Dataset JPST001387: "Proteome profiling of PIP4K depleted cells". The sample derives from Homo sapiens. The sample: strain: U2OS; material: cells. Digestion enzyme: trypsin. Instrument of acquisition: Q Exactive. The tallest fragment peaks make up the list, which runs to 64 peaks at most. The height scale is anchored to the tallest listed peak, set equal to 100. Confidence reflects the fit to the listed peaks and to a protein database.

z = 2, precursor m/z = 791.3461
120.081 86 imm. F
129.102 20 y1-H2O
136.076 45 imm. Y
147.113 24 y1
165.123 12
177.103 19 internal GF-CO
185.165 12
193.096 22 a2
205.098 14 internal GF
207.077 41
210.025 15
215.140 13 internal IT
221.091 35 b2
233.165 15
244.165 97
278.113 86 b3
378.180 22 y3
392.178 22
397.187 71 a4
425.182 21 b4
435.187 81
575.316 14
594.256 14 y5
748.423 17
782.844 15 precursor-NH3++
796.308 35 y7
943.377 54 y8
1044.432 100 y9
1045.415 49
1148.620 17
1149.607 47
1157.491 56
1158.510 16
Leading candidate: GYGFITFSDSEC(+57.02)AK (very strong, 99%)
Mods: carbamidomethylation on C12 | Mass error: -2.6 ppm | Protein match: RNA-binding protein 39 (RBM39, Q14498) | Species: Homo sapiens | Observed mass: 1580.678 Da